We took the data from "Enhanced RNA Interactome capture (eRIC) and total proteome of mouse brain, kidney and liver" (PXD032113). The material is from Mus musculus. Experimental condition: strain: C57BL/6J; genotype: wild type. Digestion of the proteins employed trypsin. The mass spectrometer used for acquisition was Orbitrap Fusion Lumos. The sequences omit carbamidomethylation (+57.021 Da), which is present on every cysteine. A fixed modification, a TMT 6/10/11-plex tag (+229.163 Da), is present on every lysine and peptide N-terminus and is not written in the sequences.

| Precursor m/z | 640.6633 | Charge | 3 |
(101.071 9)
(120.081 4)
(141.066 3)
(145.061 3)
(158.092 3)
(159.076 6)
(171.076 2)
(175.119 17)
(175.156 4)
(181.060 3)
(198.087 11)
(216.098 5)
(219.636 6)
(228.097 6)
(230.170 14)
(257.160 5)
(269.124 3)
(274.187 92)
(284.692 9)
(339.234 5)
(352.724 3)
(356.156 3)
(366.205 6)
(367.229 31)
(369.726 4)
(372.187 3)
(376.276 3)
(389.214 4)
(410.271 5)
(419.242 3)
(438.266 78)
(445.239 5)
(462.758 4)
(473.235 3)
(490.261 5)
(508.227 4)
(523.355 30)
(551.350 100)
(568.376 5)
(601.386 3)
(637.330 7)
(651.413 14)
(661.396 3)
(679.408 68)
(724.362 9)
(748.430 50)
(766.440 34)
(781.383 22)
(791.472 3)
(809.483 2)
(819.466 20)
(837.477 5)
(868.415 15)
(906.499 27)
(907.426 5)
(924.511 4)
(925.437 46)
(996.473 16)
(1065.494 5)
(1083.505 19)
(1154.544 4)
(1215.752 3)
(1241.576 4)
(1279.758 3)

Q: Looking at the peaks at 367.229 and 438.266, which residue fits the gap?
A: The step is 71.037; alanine (A) has residue mass 71.037 and matches it.

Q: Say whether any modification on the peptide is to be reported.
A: No, there is none to report.

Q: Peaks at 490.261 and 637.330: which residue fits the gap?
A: With a residue mass of 147.068, phenylalanine (F) matches the gap of 147.069.

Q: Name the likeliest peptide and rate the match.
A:
1) HALQSASAGSGSFTDVR (prob. 99%)

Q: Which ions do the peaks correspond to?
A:
101.071 → Q immonium
120.081 → F immonium
141.066 → internal-SA-H2O
145.061 → internal-GS
158.092 → y1-NH3
159.076 → internal-SA
175.119 → y1
198.087 → internal-QS-H2O
216.098 → internal-QS
219.636 → b2²⁺
230.170 → cleaved tag
257.160 → y2-NH3
274.187 → y2
339.234 → a1
367.229 → b1
372.187 → y3-NH3
389.214 → y3
410.271 → a2
419.242 → b6²⁺
438.266 → b2
462.758 → b7²⁺
473.235 → y4-NH3
490.261 → y4
523.355 → a3
551.350 → b3
637.330 → y5
651.413 → a4
661.396 → b4-H2O
679.408 → b4
724.362 → y6
748.430 → b5-H2O
766.440 → b5
781.383 → y7
809.483 → a6
819.466 → b6-H2O
837.477 → b6
868.415 → y8
906.499 → b7-H2O
907.426 → y9-H2O
924.511 → b7
925.437 → y9
996.473 → y10
1065.494 → y11-H2O
1083.505 → y11
1154.544 → y12
1241.576 → y13

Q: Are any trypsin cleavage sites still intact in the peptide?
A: None.

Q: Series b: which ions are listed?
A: b1, b2, b3, b4, b5, b6 and b7.

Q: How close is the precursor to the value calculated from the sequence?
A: Computed m/z 640.6639, giving -1.0 ppm error.